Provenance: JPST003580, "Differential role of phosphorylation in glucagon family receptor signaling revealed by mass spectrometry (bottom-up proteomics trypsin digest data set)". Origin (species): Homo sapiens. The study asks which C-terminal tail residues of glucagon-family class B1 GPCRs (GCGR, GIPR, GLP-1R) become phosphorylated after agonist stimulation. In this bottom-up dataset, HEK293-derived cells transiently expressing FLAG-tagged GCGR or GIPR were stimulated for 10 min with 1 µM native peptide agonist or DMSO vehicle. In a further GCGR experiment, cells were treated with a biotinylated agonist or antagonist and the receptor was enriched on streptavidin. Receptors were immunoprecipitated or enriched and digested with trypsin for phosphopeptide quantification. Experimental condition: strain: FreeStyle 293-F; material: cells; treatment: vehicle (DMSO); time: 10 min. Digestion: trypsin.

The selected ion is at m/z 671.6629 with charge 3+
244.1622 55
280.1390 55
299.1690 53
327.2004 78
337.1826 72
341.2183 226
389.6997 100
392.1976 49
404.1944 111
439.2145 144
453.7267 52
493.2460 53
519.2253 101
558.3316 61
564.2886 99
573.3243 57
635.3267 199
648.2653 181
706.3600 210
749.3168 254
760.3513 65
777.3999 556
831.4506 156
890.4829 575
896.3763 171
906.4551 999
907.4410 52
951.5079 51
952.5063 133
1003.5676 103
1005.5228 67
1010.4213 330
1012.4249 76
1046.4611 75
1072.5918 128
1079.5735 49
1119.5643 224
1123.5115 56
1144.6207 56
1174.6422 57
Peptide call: (cam)-VQAHAAAALINFTEDC(cam)PK
Chance of being right: 60%
Next best: VQAH(cam)AAAALINFTEDC(cam)PK - 25%
These differ only in where the modification sits.
Protein's organism: Homo sapiens; Observed mass: 2011.967 Da
Fragment annotation, taking the likeliest candidate: b9 = 890.48; b8 = 777.40; y8 = 1010.42; y6 = 749.32; internal-LIN = 341.22; b7 = 706.36; b6 = 635.33; y5 = 648.27; y7 = 896.38; y3 = 404.19; b10 = 1003.57; y4 = 519.23; b5 = 564.29; internal-AAAL = 327.20; y9 = 1123.51; y2 = 244.16; internal-AHA = 280.14; b4 = 493.25